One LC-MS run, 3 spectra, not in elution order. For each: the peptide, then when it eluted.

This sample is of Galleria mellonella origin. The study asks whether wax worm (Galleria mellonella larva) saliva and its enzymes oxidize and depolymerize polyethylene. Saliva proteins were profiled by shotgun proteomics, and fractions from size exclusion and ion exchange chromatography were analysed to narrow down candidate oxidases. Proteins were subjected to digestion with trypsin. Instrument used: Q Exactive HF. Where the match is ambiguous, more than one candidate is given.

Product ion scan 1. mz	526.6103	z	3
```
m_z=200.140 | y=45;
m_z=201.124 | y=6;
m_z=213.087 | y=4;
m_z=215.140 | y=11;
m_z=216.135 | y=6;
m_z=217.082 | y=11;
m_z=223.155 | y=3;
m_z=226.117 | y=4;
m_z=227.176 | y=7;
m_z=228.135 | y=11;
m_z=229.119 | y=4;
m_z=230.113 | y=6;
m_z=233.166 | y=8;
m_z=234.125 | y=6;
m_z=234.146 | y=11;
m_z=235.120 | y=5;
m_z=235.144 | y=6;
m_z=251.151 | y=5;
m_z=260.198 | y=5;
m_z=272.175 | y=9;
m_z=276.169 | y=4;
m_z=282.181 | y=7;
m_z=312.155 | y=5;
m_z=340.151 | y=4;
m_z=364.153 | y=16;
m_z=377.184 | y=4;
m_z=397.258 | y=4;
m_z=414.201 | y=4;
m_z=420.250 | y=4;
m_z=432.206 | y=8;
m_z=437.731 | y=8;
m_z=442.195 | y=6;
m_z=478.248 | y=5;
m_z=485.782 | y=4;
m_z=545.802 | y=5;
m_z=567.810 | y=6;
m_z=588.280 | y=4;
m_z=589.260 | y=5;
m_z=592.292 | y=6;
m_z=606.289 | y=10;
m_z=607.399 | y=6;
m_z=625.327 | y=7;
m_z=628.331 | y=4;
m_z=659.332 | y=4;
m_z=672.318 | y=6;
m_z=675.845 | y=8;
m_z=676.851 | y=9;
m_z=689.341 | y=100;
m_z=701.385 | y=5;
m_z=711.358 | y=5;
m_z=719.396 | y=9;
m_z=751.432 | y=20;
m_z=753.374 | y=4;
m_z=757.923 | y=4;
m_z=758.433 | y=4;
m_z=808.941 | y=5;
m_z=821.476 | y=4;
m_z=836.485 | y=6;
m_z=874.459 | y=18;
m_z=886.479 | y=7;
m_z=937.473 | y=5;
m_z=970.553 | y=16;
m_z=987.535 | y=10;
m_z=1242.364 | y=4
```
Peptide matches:
1) NLTDFLK(cam)PNMATR (prob. 90%)
Explained peaks:
200.140 → a2
215.140 → LT internal
217.082 → TD internal
228.135 → b2
276.169 → y2
312.155 → b3-17
364.153 → TDF internal
437.731 → y7^2
478.248 → y4
567.810 → y9^2
592.292 → y5
625.327 → y10^2
672.318 → y6-17
675.845 → y11^2
689.341 → y6
874.459 → y7
987.535 → y8
tR = 41.1 min

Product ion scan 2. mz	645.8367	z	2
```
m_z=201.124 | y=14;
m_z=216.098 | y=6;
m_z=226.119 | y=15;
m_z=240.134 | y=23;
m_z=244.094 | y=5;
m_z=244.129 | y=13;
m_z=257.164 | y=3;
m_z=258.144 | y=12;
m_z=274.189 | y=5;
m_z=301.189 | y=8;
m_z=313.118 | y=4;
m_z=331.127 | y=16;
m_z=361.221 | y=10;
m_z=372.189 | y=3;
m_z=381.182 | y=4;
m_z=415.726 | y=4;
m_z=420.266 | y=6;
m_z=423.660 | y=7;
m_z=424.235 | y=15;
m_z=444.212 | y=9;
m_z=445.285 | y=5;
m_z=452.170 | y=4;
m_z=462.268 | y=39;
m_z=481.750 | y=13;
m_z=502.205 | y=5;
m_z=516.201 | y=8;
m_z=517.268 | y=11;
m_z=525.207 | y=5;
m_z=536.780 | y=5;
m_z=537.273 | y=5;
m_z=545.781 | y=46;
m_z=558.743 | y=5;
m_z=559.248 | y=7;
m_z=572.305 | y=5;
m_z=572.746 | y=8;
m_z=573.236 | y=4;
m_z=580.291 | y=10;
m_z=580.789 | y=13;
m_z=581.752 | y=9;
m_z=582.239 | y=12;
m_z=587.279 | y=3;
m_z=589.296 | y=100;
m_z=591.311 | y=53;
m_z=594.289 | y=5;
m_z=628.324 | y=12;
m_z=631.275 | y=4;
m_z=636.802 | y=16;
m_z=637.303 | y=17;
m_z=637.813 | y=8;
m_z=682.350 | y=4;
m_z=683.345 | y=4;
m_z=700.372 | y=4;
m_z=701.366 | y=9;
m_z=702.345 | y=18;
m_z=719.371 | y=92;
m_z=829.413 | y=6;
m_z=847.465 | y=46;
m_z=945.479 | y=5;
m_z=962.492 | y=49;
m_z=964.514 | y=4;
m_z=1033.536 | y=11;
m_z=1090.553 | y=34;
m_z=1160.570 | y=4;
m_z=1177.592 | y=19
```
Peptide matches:
1) LSGADKQETSVR (prob. 99%)
Explained peaks:
201.124 → b2
216.098 → SGA internal
240.134 → b3-18
244.094 → GAD internal
244.129 → DK internal
257.164 → y2-17
258.144 → b3
274.189 → y2
331.127 → SGAD internal
361.221 → y3
372.189 → DKQ internal
415.726 → y7-17^2
424.235 → y7^2
444.212 → b5
462.268 → y4
481.750 → y8^2
517.268 → y9^2
536.780 → y10-18^2
537.273 → y10-17^2
545.781 → y10^2
572.305 → b6
580.291 → y11-18^2
580.789 → y11-17^2
589.296 → y11^2
591.311 → y5
682.350 → b7-18
683.345 → b7-17
700.372 → b7
701.366 → y6-18
702.345 → y6-17
719.371 → y6
829.413 → b8
847.465 → y7
962.492 → y8
1033.536 → y9
1090.553 → y10
1160.570 → y11-17
1177.592 → y11
tR = 6.2 min

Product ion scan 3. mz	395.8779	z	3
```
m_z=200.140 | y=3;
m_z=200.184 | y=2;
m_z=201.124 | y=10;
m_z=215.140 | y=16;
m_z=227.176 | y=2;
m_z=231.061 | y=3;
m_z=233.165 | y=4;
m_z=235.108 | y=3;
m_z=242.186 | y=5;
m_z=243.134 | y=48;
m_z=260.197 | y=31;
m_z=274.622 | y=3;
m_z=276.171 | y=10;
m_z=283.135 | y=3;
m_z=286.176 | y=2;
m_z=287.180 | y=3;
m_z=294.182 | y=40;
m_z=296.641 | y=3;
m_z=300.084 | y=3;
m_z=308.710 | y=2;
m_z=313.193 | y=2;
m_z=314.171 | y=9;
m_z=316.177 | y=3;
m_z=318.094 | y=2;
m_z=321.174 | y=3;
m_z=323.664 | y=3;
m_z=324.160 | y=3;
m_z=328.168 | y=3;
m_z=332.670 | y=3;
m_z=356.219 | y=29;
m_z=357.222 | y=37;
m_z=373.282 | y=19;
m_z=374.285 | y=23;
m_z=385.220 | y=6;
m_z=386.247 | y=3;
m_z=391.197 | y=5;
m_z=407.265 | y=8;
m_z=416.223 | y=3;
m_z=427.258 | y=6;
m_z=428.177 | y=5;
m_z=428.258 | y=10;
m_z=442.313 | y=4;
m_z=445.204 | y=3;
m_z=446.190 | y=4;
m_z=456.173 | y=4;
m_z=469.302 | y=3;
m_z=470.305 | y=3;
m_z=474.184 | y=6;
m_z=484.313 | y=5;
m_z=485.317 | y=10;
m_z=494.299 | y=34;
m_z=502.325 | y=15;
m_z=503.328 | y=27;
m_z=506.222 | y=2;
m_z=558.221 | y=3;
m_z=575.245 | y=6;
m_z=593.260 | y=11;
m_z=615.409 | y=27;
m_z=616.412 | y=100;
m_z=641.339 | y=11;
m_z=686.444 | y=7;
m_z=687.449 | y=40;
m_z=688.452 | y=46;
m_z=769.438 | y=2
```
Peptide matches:
1) FKDDSVSLFK (prob. 99%)
Explained peaks:
276.171 → b2
294.182 → y2
391.197 → b3
407.265 → y3
494.299 → y4
506.222 → b4
575.245 → b5-18
593.260 → b5
tR = 26.4 min